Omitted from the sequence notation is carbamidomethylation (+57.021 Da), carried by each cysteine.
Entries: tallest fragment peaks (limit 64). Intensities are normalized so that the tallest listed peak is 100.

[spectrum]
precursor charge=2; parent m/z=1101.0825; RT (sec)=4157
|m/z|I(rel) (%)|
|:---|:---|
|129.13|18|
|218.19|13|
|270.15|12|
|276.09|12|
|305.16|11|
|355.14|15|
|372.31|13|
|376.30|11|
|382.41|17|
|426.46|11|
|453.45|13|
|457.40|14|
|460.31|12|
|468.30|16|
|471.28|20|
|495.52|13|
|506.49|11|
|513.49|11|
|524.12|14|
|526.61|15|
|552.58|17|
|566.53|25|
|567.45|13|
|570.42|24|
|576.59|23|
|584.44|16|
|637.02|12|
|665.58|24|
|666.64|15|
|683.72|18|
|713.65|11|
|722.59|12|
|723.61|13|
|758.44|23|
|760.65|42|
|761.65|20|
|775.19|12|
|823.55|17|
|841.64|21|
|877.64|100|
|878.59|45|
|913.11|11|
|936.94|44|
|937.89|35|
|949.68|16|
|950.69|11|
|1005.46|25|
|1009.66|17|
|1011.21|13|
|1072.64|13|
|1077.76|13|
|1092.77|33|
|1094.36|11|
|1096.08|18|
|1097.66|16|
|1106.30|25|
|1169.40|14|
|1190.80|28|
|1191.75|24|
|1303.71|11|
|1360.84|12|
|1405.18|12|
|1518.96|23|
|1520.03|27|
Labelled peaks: 218.19 is y2+; 376.30 is y4+; 495.52 is b6-H2O+; 513.49 is b6+; 566.53 is b7-H2O+; 576.59 is y6+; 584.44 is b7+; 665.58 is b8-H2O+; 683.72 is b8+; 722.59 is b9-H2O+; 723.61 is y7+; 823.55 is b10-H2O+; 841.64 is b10+; 877.64 is y9+; 878.59 is y9+ M+1; 1190.80 is y12+; 1191.75 is y12+ M+1; 1303.71 is y13+; 1360.84 is y14+; 1518.96 is y16+; 1520.03 is y16+ M+1
Matches:
1. LALGGTAVGTGINAQPGFAEASAK [secure]
Modified residues: none; Molecular formula: C96H157N27O32; Monoisotopic mass: 2200.1488 Da; Backbone bonds with an ion: 11 of 23; Source protein: Fumarate hydratase class II (fumC, A0AAX3WJ48); Taxon: Methylorubrum extorquens

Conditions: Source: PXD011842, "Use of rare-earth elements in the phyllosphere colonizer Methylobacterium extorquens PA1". The origin of the sample is Methylorubrum extorquens PA1. Sample details: strain: PA1; material: bacterial cells. The peptides come from proteins digested with trypsin. Instrument = Orbitrap Fusion; fragmentation = HCD. Fragments were measured at unit resolution, so match them within 0.5 m/z.